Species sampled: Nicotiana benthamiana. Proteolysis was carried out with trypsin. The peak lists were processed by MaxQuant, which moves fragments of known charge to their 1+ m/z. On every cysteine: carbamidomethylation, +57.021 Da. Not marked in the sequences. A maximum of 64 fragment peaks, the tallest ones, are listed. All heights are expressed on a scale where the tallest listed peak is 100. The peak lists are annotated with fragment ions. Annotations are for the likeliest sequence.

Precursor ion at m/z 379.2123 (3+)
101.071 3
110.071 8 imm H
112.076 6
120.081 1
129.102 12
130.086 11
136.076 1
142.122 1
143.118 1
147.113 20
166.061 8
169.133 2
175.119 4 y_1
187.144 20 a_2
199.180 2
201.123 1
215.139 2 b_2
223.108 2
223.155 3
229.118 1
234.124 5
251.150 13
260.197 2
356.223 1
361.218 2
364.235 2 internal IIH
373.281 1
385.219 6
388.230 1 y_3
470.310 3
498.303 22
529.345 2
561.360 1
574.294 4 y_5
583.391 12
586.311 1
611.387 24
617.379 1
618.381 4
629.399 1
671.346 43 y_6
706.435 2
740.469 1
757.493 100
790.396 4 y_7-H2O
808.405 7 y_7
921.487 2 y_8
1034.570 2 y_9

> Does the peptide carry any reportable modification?
No, nothing to report.

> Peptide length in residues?
Length: 10 residues.

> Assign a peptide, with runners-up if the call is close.
TIIHPGEVNR
Estimated confidence: very strong
Runners-up: nothing close